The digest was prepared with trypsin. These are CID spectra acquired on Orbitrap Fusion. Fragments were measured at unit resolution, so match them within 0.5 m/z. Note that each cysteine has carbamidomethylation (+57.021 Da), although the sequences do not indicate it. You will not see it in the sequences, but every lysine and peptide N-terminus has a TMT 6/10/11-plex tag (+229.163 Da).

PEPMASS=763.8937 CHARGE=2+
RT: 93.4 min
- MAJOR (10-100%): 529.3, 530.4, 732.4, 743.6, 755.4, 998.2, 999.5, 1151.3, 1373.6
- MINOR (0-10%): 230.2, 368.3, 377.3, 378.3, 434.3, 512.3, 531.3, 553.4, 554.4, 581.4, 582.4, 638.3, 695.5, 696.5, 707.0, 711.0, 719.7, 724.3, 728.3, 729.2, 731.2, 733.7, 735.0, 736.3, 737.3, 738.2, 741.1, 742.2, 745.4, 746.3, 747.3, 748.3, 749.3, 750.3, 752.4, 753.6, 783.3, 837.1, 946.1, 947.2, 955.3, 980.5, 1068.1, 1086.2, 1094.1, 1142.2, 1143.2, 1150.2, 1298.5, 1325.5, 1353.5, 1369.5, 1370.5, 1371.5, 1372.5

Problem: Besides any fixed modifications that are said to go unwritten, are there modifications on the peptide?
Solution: The answer is no.

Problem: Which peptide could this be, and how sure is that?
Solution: FGFGGSTDSGPIR 99%

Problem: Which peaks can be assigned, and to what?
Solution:
mz,ion
368.3,y3-NH3
377.3,b1
434.3,b2
512.3,y5-NH3
529.3,y5
553.4,a3
581.4,b3
638.3,b4
695.5,b5
728.3,y7-NH3
745.4,y7
980.5,b8-H2O
998.2,b8

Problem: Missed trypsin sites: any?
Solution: There are none.

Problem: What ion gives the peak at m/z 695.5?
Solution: m/z 695.5 is assigned as b5, that is, the first 5 residues (FGFGG), charge 1+.

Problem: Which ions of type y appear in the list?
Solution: y5 and y7.